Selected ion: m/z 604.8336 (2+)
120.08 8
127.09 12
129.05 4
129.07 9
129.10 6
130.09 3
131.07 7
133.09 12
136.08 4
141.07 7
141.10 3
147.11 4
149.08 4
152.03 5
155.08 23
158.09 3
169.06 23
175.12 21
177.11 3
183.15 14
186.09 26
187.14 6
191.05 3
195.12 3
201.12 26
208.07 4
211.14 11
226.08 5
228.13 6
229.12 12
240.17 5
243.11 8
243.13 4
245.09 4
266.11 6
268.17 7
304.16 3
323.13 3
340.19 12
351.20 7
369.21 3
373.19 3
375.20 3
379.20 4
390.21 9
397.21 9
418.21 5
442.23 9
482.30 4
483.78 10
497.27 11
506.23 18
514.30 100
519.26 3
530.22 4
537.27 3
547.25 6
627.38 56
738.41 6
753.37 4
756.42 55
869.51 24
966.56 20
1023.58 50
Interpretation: GQGPLEIPLER
Estimated confidence: secure
Alternative assignments: none
Theoretical neutral mass: 1207.6561 Da; Termini: one end was not made by the enzyme
Interpreted peaks:
127.09  int. GP-CO
155.08  int. GP
158.09  a2
169.06  b2-NH3
175.12  y1
183.15  int. PL-CO
186.09  b2
211.14  int. PL
226.08  b3-NH3
243.11  b3
243.13  int. LE
268.17  int. GPL
304.16  y2
323.13  b4-NH3
340.19  int. PLE
397.21  int. GPLE
483.78  y8++
497.27  y4-NH3
514.30  y4
627.38  y5
738.41  y6-H2O
756.42  y6
869.51  y7
966.56  y8
1023.58  y9

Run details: The biological material was derived from Marchantia polymorpha. Digestion was done with trypsin. Spectra were acquired by HCD fragmentation; the instrument was Orbitrap Exploris 480.